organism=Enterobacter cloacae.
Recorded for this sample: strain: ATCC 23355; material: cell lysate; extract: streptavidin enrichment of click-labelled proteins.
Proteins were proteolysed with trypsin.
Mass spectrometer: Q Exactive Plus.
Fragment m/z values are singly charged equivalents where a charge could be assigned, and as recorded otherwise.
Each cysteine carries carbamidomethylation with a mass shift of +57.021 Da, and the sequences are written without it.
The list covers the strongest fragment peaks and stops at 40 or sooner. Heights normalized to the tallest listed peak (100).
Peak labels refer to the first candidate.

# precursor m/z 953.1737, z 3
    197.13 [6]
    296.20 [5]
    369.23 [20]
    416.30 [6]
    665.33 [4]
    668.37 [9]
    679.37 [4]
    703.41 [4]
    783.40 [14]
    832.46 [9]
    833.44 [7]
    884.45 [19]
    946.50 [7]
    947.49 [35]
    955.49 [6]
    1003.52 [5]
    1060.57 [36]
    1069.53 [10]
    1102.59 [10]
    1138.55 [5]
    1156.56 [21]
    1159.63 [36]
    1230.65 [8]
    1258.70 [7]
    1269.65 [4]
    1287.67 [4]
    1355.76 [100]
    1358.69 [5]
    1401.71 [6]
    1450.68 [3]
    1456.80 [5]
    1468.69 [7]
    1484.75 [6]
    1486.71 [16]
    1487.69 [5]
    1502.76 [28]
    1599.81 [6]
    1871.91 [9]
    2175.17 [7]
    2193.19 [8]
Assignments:
- y3, 416.30
- y6, 703.41
- y7, 832.46
- y8, 947.49
- y9, 1060.57
- y11, 1258.70
- y12, 1355.76
- y13, 1456.80
- y22, 2193.19
- b7, 665.33
- b10, 946.50
- b11, 1003.52
- b12, 1102.59
- b14, 1230.65
- b15, 1287.67
- b16, 1401.71
- b17, 1502.76
- b18, 1599.81
- y22-H2O, 2175.17
- b17-H2O, 1484.75
- int. PV, 197.13
- int. PVV, 296.20
Best match: AAYSSGKPAIGVGAGNTPVVIDETADIKR
Conf.: 0.99
Lower-ranked matches: none
Modified residues: none
Theoretical neutral mass: 2856.4981 Da
Precursor error: +0.4 ppm
Share of listed intensity explained: 61%
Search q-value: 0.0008